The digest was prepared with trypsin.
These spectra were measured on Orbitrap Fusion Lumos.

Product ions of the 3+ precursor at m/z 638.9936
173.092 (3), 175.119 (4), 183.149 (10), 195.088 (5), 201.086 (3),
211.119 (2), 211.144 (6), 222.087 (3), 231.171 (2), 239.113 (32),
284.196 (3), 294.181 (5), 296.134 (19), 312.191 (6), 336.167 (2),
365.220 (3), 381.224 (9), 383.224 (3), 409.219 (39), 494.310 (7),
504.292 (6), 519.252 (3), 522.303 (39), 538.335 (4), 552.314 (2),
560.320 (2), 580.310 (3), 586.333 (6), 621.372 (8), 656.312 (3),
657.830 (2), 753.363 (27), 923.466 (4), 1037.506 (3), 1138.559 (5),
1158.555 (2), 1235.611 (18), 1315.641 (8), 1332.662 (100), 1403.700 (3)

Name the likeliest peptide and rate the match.
1. AEPLTAPPTNGLPHTQDR [firm]

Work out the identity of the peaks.
173.092 -> a2, 175.119 -> y1, 183.149 -> internal-PL-CO, 201.086 -> b2, 211.119 -> internal-HT-CO, 211.144 -> internal-PL, 239.113 -> internal-HT, 294.181 -> internal-PLT-H2O, 312.191 -> internal-PLT, 336.167 -> internal-PHT, 519.252 -> y4, 580.310 -> internal-PPTNGL, 656.312 -> y5, 657.830 -> y12-H2O^2+, 753.363 -> y6, 923.466 -> y8, 1037.506 -> y9, 1138.559 -> y10, 1235.611 -> y11, 1315.641 -> y12-NH3, 1332.662 -> y12, 1403.700 -> y13

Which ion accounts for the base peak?
You are looking at y12 at m/z 1332.662, which corresponds to the last 12 residues (PPTNGLPHTQDR), charge 1+.

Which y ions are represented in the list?
y1, y4, y5, y6, y8, y9, y10, y11, y12 and y13.

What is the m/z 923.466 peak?
It is y8 at m/z 923.466: the last 8 residues (GLPHTQDR), charge 1+.